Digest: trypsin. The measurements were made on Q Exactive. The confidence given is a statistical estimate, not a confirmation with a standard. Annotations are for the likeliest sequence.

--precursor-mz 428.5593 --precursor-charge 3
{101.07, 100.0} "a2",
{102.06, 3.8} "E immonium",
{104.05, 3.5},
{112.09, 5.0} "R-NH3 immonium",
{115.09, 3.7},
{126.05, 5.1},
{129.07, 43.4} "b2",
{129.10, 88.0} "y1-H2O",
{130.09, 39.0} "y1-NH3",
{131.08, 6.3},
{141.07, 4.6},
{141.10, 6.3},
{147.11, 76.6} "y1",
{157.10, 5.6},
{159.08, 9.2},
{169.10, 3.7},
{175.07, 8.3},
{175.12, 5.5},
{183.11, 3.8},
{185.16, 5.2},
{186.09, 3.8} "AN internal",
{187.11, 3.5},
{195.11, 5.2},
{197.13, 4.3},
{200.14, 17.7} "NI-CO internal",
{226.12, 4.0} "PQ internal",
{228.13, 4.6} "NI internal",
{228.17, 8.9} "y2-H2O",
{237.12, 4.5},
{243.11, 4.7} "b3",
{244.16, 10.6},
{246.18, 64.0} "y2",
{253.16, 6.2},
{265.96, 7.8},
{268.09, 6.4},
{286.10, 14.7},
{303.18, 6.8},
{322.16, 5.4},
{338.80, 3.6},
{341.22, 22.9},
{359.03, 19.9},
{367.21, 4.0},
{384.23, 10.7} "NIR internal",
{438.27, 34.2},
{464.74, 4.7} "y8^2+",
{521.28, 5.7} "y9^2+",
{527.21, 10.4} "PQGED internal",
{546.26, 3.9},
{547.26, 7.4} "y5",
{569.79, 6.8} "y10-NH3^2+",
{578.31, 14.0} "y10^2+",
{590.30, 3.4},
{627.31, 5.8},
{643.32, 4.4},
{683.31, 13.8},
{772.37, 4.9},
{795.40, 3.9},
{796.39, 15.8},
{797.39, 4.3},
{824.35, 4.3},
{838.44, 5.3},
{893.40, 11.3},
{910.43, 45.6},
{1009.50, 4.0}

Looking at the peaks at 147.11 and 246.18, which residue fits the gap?
The difference is 99.07, which corresponds to valine (V), residue mass 99.07.

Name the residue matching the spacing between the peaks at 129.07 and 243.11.
The spacing comes out at 114.04. That corresponds to asparagine (N), residue mass 114.04.

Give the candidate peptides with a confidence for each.
GANIRPQGEDVK
Match confidence: confident
Alternatives: none found

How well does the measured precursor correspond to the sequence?
The computed m/z is 428.5616; the error is therefore -5.4 ppm.

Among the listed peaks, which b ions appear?
b2 and b3.